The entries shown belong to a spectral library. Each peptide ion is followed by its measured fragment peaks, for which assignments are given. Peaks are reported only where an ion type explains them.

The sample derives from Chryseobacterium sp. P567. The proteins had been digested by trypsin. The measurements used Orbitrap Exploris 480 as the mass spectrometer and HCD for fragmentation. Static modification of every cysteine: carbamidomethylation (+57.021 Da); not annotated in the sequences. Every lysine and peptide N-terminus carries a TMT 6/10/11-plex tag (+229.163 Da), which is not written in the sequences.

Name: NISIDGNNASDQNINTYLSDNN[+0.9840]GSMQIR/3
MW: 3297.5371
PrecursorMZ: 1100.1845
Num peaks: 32
136.076 17 Y immonium
175.119 28 y1
216.098 17 int NT
228.134 10 int NI
244.093 10 int DQ
288.203 14 y2
344.213 18 b1
416.262 16 y3
457.297 30 b2
544.329 38 b3
634.334 11 y5
639.403 10 b4-H2O
657.413 43 b4
691.356 100 y6
772.440 62 b5
806.381 27 y7
829.463 15 b6
920.425 44 y8
943.505 33 b7
1035.452 22 y9
1057.547 36 b8
1122.484 72 y10
1128.585 41 b9
1215.618 20 b10
1235.568 42 y11
1330.643 25 b11
1398.631 22 y12
1458.701 11 b12
1499.678 12 y13
1572.746 14 b13
1596.703 11 y14-NH3
1613.724 22 y14
Match probability: 99%